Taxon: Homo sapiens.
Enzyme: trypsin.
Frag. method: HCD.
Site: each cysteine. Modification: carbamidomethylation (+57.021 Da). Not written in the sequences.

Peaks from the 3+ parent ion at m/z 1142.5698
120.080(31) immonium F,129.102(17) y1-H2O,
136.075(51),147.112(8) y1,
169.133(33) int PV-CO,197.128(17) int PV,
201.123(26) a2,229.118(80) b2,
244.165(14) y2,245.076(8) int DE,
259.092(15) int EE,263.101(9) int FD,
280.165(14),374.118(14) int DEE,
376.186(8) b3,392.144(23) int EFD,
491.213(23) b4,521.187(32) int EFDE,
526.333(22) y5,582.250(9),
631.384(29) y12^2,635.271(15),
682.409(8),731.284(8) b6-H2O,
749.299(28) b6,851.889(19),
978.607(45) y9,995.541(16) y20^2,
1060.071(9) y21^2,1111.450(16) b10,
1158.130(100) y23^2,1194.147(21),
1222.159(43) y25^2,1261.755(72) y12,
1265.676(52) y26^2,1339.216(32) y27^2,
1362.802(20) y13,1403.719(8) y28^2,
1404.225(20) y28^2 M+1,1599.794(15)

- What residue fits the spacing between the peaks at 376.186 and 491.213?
  The gap comes to 115.027. The residue that fits is aspartate (D), residue mass 115.027.

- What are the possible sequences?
  VEFDEEFSGAPVEGAGEEALTPSVPINKGPKPK - 99%

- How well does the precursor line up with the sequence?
  We calculate m/z 1142.5752, so the error is -4.7 ppm.

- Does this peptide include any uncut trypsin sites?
  1, C-terminal to K28.

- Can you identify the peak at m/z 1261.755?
  m/z 1261.755: y12, the last 12 residues (PSVPINKGPKPK), charge 1+.